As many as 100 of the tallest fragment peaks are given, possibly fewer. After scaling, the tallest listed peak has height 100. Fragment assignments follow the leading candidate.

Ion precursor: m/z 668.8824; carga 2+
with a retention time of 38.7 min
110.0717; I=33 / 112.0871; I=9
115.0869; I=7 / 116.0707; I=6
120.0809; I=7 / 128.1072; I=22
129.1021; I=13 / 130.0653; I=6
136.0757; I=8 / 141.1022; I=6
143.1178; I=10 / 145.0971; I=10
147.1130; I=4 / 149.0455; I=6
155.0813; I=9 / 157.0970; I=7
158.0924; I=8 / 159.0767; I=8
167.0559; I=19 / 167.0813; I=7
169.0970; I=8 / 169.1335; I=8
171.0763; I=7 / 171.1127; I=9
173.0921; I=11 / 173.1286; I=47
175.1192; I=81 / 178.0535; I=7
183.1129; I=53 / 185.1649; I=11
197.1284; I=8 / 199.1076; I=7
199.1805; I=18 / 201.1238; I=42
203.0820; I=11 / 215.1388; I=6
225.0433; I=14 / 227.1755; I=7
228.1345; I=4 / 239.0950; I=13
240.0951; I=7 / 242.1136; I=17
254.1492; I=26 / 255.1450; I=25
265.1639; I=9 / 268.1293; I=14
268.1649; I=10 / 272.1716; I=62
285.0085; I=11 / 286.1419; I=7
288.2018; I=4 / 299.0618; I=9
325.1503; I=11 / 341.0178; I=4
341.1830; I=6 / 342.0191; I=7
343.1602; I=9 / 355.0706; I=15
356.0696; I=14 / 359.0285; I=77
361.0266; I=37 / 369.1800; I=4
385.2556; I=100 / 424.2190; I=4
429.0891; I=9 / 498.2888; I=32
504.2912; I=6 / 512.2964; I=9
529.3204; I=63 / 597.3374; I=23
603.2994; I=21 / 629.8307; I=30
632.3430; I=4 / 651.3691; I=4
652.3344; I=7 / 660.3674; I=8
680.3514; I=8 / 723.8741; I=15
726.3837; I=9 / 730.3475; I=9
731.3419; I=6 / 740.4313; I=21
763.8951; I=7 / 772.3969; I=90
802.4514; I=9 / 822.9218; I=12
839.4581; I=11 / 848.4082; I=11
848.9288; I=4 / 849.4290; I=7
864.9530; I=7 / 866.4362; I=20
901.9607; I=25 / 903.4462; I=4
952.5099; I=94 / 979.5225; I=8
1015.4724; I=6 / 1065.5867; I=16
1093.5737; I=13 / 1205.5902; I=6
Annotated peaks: 175.1192 y(1) +R | 272.1716 y(2) +P | 385.2556 y(3) +L | 597.3374 y(5) +PD | 726.3837 y(6) +E | 839.4581 y(7) +I | 498.2888 y(8) 2+ +R | 227.1755 b(2) +LI | 740.4313 b(6) | 952.5099 b(8) +PD | 1065.5867 b(9) +L | 158.0924 y(1)-NH3 | 255.1450 y(2)-NH3 | 1093.5737 y(9)-NH3 | 199.1805 a(2) | 660.3674 prec-NH3 2+ | 112.0871 immonium R-NH3
Best match: LIDRIEPDLPR [firm, 99%]
PTMs: none | Elemental formula: C59H101N17O18 | Bonds covered: 8 of 10 | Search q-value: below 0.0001 | Protein match: Type I-E CRISPR-associated protein Cas7/Cse4/CasC (FRAAL0455, Q0RTG8) | Position in protein: 123-133 | Protein's organism: Frankia alni

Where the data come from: The sample is from Frankia alni ACN14a. Proteomic profiling of the nitrogen-fixing actinobacterium Frankia alni ACN14a to define proteins involved in its molecular dialogue with its actinorhizal plant host. Recorded for this sample: strain: ACN14a. The digest was prepared with trypsin. The experiment used Q Exactive as its mass spectrometer.